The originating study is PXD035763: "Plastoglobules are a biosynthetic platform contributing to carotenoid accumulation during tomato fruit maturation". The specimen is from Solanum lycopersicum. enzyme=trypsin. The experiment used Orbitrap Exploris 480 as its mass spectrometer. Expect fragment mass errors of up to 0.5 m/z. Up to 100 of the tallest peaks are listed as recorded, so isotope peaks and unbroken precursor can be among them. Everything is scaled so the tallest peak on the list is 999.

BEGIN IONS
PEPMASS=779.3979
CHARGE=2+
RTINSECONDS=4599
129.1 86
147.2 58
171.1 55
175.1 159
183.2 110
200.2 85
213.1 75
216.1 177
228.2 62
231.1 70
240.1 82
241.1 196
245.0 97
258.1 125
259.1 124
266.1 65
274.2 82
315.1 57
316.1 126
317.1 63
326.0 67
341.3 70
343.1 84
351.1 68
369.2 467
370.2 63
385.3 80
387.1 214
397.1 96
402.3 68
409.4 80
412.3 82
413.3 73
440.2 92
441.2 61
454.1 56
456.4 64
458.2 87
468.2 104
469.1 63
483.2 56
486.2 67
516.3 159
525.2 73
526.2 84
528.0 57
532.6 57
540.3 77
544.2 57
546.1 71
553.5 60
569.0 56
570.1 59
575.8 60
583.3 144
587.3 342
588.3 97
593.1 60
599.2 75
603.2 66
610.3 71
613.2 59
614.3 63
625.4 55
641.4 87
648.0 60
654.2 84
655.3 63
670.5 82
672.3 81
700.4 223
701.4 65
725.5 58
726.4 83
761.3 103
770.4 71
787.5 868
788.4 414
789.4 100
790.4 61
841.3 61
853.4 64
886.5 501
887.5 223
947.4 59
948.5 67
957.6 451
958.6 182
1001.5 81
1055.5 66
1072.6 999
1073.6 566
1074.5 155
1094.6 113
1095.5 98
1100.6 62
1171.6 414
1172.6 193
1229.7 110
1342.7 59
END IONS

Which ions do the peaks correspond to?
y10+ 1072.6 | y7+ 787.5 | y10+ M+1 1073.6 | y8+ 886.5 | b3-H2O+ 369.2 | y9+ 957.6 | y11+ 1171.6 | y7+ M+1 788.4 | y5+ 587.3 | y8+ M+1 887.5 | y6+ 700.4 | b3+ 387.1 | b2-H2O+ 241.1 | y11+ M+1 1172.6 | y9+ M+1 958.6 | y4+ 516.3 | y1+ 175.1 | b5-H2O+ 583.3 | b2+ 259.1 | b4-H2O+ 468.2 | y5+ M+1 588.3 | a4+ 458.2 | b6-H2O+ 654.2 | y2+ 274.2 | b6+ 672.3 | a2+ 231.1 | y3+ 402.3 | b4+ 486.2 | y10-NH3+ 1055.5 | y6+ M+1 701.4 | b8-NH3+ 841.3

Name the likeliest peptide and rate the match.
EEQVDAVSLANQVR
Match confidence: firm

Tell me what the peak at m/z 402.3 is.
Ion y3+ is the peak at m/z 402.3: the last 3 residues (QVR), charge 1+.

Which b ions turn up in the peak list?
b2, b3, b4 and b6.

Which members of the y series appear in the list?
y1, y2, y3, y4, y5, y6, y7, y8, y9, y10 and y11.